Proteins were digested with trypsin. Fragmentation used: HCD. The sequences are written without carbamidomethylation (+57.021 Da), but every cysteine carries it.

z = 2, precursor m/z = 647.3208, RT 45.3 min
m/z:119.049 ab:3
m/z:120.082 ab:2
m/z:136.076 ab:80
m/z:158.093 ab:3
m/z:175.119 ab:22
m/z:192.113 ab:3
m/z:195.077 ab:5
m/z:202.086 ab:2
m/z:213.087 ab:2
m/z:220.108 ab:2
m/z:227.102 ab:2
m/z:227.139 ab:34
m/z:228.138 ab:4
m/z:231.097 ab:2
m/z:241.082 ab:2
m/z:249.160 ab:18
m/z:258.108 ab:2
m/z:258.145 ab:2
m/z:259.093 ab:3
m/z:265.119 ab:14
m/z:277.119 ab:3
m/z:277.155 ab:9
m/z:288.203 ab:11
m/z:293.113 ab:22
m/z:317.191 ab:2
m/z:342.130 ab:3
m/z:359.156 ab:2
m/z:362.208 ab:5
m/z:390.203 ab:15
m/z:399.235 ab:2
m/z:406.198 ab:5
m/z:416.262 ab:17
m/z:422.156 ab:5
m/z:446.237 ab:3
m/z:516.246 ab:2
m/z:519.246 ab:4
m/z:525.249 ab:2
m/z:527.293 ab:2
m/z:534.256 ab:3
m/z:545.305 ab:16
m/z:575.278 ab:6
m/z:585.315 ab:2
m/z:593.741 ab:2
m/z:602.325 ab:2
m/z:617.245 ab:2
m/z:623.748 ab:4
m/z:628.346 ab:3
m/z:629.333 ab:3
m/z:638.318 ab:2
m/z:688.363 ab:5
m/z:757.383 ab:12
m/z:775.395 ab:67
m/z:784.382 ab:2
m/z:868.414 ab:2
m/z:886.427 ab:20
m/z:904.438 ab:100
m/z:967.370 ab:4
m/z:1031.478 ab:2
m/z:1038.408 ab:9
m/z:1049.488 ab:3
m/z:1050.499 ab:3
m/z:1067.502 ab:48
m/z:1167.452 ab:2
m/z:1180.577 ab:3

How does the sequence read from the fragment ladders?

The 2+ precursor at m/z 647.3208 corresponds to a neutral mass of 1292.627 Da.

y ladder as read from the C-terminus, with water plus a proton (19.018) as the base:
y1 175.119: +156.101 = R
y2 288.203: +113.084 = L/I
y3 416.262: +128.059 = Q
y4 545.305: +129.043 = E
y6 775.395: +230.090 = tentatively E + T, or M + V, order unknown
y7 904.438: +129.043 = E
y8 1067.502: +163.064 = Y
y9 1180.577: +113.075 = L/I
Last y ion to whole peptide (MH+): 113.06 = A with the terminal +42.01

b ions read from the N-terminal end; the starting point is a proton (1.007):
b 227.139: +226.132 = unidentified residues
b 390.203: +163.064 = Y
b 519.246: +129.043 = E

These steps get as far as [Acetyl]-ALYE(230.090 Da)EQLR, leaving the gaps open. L = Leu or Ile.

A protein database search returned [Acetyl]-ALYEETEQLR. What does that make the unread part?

230.090 = ET (calculated 230.090)
Its calculated mass is 1292.625 Da, and the precursor gives 1292.627.

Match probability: 0.99
Annotated peaks: Imm-Y (136.076) | y1-17 (158.093) | y1 (175.119) | int. ET-18 (213.087) | b2 (227.139) | int. ET (231.097) | int. EE-18 (241.082) | int. LY-28 (249.160) | int. EQ (258.108) | int. EE (259.093) | int. YE-28 (265.119) | int. LY (277.155) | y2 (288.203) | int. YE (293.113) | int. TEQ (359.156) | a3 (362.208) | b3 (390.203) | y3-17 (399.235) | int. LYE (406.198) | y3 (416.262) | int. YEE (422.156) | b4 (519.246) | y8-18^2 (525.249) | y4-18 (527.293) | y8^2 (534.256) | y4 (545.305) | y5-18 (628.346) | parent-18^2 (638.318) | y6-18 (757.383) | y6 (775.395) | y7-18 (886.427) | y7 (904.438) | y8-18 (1049.488) | y8-18+i (1050.499) | y8 (1067.502) | y9 (1180.577)